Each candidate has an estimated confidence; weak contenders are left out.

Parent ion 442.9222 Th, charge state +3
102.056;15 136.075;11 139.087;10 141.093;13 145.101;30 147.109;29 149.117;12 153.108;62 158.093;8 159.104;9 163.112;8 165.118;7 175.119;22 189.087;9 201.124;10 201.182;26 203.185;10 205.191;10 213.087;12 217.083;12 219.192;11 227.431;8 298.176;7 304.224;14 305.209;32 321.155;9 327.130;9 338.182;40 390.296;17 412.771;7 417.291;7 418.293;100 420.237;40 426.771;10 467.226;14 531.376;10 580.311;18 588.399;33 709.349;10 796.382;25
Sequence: [iTRAQ8plex]-LISEIEYR 99%
Molecular formula: C53[13C]7H99N14[15N]O18
Calculated mass: 1325.7498 Da
Mass error: -3.8 ppm
Matched intensity: 40%
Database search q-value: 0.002
Neutral mass: 1325.745 Da
Fragment ions: 175.119 (y1), 338.182 (y2), 467.226 (y3), 580.311 (y4), 709.349 (y5), 796.382 (y6), 418.293 (b1), 531.376 (b2), 158.093 (y1-NH3), 321.155 (y2-NH3), 390.296 (a1), 102.056 (Imm-E), 136.075 (Imm-Y)

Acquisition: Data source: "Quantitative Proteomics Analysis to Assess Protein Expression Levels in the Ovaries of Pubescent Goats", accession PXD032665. The sample derives from Capra hircus. Recorded for this sample: strain: Anhui white goat; material: ovary; itraq mix: prepubertal and pubertal ovaries. Proteins were proteolysed with trypsin. Analysis was carried out on Q Exactive HF.